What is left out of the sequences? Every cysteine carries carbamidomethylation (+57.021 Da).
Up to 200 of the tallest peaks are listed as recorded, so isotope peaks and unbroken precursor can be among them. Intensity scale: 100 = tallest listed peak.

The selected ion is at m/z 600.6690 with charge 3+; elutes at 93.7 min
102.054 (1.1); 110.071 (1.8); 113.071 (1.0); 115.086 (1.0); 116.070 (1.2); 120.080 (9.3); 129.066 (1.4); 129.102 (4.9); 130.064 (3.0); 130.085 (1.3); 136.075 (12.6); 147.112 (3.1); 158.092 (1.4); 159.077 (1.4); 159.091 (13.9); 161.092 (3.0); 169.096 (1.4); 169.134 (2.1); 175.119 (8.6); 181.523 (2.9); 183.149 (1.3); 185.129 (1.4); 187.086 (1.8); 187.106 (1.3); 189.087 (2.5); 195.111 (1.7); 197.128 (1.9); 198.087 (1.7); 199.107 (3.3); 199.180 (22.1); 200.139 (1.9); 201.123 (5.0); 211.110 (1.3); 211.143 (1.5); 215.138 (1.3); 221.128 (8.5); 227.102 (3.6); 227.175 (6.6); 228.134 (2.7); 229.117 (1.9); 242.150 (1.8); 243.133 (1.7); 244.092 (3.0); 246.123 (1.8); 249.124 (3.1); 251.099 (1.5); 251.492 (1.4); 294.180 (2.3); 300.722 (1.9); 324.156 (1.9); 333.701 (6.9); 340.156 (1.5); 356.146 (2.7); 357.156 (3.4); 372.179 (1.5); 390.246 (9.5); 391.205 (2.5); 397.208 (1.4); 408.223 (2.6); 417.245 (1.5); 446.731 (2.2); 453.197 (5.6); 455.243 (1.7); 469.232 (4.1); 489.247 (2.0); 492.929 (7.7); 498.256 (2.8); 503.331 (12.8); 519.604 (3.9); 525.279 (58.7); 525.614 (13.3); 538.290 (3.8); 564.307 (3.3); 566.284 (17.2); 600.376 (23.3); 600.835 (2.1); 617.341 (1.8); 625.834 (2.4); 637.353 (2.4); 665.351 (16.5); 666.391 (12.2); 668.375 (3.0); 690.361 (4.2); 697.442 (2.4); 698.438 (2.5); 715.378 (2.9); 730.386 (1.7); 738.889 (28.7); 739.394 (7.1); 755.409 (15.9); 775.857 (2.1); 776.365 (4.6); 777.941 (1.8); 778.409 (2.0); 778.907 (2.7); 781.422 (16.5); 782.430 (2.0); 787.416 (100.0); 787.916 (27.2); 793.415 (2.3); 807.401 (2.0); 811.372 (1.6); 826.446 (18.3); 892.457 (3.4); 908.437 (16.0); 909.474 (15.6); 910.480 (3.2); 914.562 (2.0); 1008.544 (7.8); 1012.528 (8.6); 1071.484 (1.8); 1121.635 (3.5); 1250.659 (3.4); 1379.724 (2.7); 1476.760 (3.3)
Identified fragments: 102.05: immonium E, 136.08: immonium Y, 158.09: y1-NH3, 175.12: y1, 183.15: LP-CO internal, 195.11: PP internal, 199.11: PE-CO internal, 199.18: a2, 200.14: VQ-CO internal, 201.12: LS internal, 211.14: LP internal, 215.14: EL-CO internal, 227.10: PE internal, 227.18: b2, 228.13: VQ internal, 243.13: EL internal, 244.09: QD internal, 324.16: PPE internal, 333.70: y5++, 356.15: PEE internal, 372.18: EEL internal, 390.25: y3, 446.73: y7-NH3++, 453.20: PPEE internal, 455.24: y7++, 469.23: PEEL internal, 492.93: y12+++, 503.33: y4, 525.28: y13+++, 525.61: y13+++ isotope, 566.28: PPEEL internal, 625.83: y10++, 665.35: PPEELV internal, 666.39: y5, 690.36: y11++, 730.39: y12-NH3++, 738.89: y12++, 739.39: y12++ isotope, 778.41: y13-H2O++, 778.91: y13-NH3++, 781.42: y6, 782.43: y6 isotope, 787.42: y13++, 787.92: y13++ isotope, 892.46: y7-NH3, 909.47: y7, 910.48: y7 isotope, 1008.54: y8, 1121.64: y9, 1250.66: y10, 1379.72: y11, 1476.76: y12
Best candidate: LLPPEELVQDYLSKR (confidence 0.99)
Calculated mass: 1798.9829 Da; Protein: Myosin G (TGME49_314780, A0A125YV37); Species: Toxoplasma gondii; Observed mass: 1798.985 Da; Stretches of unproven order: S13-K14
Further peaks fit a co-eluting peptide: TSWASFLNFK, charge 2, m/z 600.81; its peaks: 147.11: y1, 189.09: b2, 294.18: y2, 408.22: y3, 668.38: y5, 755.41: y6, 826.45: y7, 1012.53: y8

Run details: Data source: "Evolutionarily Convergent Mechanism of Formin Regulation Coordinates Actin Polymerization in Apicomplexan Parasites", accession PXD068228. organism=Toxoplasma gondii ME49. Conditions of this sample: strain: ME49; extract: in-gel tryptic digest. Protease: trypsin. MS/MS acquired on Orbitrap Eclipse.